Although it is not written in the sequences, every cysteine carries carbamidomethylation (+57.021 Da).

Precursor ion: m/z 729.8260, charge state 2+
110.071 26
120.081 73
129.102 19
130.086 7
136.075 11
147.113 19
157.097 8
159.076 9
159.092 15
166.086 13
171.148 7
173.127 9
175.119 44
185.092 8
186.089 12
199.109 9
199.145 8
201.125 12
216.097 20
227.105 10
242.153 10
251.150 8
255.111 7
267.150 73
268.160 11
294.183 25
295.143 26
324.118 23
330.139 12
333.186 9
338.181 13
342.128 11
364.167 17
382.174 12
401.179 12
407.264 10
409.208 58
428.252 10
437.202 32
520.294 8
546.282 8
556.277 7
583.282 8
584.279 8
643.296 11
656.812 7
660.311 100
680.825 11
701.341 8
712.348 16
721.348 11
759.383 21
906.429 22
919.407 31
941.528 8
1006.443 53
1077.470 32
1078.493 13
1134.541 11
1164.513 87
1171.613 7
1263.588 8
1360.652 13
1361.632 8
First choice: FFSASCVPCIDR - almost certain
Precursor mass error: -3.9 ppm
Intensity explained: 47%
Cleavages seen: 7 of 11
Ion assignments:
* 175.119 = y1
* 660.311 = y5
* 759.383 = y6
* 919.407 = y7
* 1006.443 = y8
* 1077.470 = y9
* 1164.513 = y10
* 295.143 = b2
* 382.174 = b3
* 364.167 = b3-H2O
* 267.150 = a2
* 159.076 = internal SA
* 120.081 = imm F

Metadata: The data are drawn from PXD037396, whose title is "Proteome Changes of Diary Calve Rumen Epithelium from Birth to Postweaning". Origin (species): Bos taurus. Experimental condition: strain: Holstein; material: rumen epithelium. The digesting enzyme was trypsin. Fragmentation: HCD; instrument: Q Exactive HF.